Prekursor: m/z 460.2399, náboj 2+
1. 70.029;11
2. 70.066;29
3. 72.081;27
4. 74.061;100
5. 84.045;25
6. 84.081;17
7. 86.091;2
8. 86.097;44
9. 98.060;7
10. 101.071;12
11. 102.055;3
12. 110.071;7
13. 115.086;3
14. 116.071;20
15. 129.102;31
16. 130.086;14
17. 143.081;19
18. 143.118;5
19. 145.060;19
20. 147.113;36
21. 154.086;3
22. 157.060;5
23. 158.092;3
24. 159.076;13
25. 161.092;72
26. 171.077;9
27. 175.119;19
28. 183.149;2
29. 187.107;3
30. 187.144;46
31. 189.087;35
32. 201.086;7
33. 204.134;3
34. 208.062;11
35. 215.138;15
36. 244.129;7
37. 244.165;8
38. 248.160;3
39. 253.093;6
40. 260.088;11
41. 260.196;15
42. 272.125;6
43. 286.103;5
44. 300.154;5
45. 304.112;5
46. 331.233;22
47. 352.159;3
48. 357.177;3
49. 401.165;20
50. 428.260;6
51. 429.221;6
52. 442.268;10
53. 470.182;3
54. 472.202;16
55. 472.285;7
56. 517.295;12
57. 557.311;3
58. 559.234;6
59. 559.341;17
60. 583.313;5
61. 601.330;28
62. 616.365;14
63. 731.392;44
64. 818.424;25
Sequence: TSDVE[Carbamidomethyl]ALK
P(correct): 90%
Elemental formula: C38H66N10O16 | Calculated monoisotopic mass: 918.4658 Da | Precursor mass error: -0.6 ppm | Bond coverage: 7 of 7 | Protein: Elongation factor Ts (tsf, A0A9R0NTU0) | Location: 101-108 | Measured neutral mass: 918.465 Da | Residues whose order the peaks leave open: none
Ion assignments:
immonium V: 72.08
a1: 74.06
immonium K-NH3: 84.08
immonium L/I: 86.10
y1-H2O: 129.10
y1-NH3: 130.09
y1: 147.11
a2: 161.09
b2-H2O: 171.08
b2: 189.09
y2: 260.20
b3-H2O: 286.10
b3: 304.11
y3: 331.23
internal VE[Carbamidomethyl]A: 357.18
internal DVE[Carbamidomethyl]: 401.17
internal DVE[Carbamidomethyl]A: 472.20
y4: 517.30
y5: 616.37
y6: 731.39
y7: 818.42

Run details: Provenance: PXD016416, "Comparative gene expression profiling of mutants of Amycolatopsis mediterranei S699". Biological source: Amycolatopsis mediterranei S699. Sample conditions: material: cells. Digested with trypsin. The experiment used Q Exactive as its mass spectrometer.